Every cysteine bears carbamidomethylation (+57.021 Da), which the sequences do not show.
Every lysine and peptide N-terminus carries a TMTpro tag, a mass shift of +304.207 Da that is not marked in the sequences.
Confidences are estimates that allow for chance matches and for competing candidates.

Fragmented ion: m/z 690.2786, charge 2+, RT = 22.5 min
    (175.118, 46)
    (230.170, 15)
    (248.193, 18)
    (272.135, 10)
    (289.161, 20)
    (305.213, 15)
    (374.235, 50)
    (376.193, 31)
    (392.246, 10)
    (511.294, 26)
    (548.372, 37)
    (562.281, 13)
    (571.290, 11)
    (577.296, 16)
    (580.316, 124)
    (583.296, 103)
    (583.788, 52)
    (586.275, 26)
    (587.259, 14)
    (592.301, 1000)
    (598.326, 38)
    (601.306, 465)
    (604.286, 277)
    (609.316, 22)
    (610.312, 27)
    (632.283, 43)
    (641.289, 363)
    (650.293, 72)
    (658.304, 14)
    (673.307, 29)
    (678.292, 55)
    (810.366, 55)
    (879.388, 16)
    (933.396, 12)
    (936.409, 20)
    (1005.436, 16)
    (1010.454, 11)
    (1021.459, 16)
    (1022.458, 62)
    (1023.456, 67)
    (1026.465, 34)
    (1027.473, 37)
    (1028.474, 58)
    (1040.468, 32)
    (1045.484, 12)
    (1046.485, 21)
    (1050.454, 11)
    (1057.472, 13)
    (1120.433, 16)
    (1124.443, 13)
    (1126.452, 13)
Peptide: S[Phospho]HS[Phospho]PMSNR
Probability: 0.99
Formula: C43[13C]7H85N15[15N]2O22P2S
Precursor error: -0.0 ppm
Backbone bonds with an ion: 4 of 7
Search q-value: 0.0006
From protein: Transformer-2 protein homolog alpha (TRA2A, Q13595)
Observed mass: 1378.543 Da
Peak labels:
175.118 → y1
289.161 → y2
376.193 → y3
604.286 → y5
272.135 → y2-NH3
586.275 → y5-H2O
587.259 → y5-NH3
673.307 → y6-H3PO4
810.366 → y7-H3PO4
511.294 → b2-H3PO4
678.292 → b3-H3PO4
641.289 → precursor-H3PO4++
305.213 → intact tag

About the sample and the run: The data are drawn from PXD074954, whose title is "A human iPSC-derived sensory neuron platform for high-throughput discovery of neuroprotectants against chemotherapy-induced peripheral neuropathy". The sample analysed here came from Homo sapiens. Digest: trypsin. Instrument and fragmentation method: Orbitrap Ascend, HCD.